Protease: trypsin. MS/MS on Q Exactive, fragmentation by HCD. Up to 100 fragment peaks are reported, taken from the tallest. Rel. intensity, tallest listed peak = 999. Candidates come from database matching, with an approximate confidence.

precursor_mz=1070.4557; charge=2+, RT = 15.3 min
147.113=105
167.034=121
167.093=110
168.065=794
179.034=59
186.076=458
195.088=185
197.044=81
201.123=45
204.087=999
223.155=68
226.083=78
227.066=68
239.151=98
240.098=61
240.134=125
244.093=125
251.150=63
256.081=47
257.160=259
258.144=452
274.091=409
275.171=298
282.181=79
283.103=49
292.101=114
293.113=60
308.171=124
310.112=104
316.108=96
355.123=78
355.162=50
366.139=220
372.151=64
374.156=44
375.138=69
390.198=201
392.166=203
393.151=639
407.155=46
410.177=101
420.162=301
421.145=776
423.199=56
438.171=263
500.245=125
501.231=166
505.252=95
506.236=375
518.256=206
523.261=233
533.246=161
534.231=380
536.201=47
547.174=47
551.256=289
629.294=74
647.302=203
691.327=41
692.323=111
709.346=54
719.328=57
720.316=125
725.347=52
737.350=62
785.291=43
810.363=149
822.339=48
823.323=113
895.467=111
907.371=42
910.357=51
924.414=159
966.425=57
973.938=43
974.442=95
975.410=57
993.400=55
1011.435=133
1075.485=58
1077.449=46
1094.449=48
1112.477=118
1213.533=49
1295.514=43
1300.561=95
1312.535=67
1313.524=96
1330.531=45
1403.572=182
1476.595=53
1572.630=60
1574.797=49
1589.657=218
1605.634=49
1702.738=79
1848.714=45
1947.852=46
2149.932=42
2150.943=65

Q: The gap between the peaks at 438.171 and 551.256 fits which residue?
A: The step is 113.085; leucine or isoleucine (L/I) has residue mass 113.084 and matches it.

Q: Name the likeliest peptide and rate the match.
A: QDGHLWCSTTSNYEQDQK
Reliability: 0.99

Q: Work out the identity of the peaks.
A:
- y1, 147.113
- y2, 275.171
- y3, 390.198
- y4, 518.256
- y5, 647.302
- y6, 810.363
- y8, 1011.435
- y9, 1112.477
- y10, 1213.533
- y11, 1300.561
- y12, 1403.572
- y13, 1589.657
- y14, 1702.738
- b2, 244.093
- b4, 438.171
- b5, 551.256
- y2-H2O, 257.160
- y2-NH3, 258.144
- y4-H2O, 500.245
- y4-NH3, 501.231
- y5-H2O, 629.294
- y7-NH3, 907.371
- y13-NH3, 1572.630
- b2-H2O, 226.083
- b2-NH3, 227.066
- b3-H2O, 283.103
- b4-H2O, 420.162
- b4-NH3, 421.145
- b5-H2O, 533.246
- b5-NH3, 534.231
- b6-H2O, 719.328
- b6-NH3, 720.316
- b7-H2O, 822.339
- b7-NH3, 823.323
- b8-NH3, 910.357
- b12-H2O, 1312.535
- b12-NH3, 1313.524
- b13-NH3, 1476.595
- b14-NH3, 1605.634
- b16-NH3, 1848.714
- a4, 410.177
- a5, 523.261
- GH-CO internal, 167.093
- GH internal, 195.088
- HL-CO internal, 223.155
- HL internal, 251.150
- YE internal, 293.113
- GHL internal, 308.171
- DGH internal, 310.112
- QDQ internal, 372.151
- NYE internal, 407.155
- DGHL internal, 423.199
- YEQD internal, 536.201

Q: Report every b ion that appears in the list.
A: b2, b4 and b5.

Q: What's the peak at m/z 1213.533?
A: m/z: 1213.533 | Ion: y10 | Description: the last 10 residues (TTSNYEQDQK), charge 1+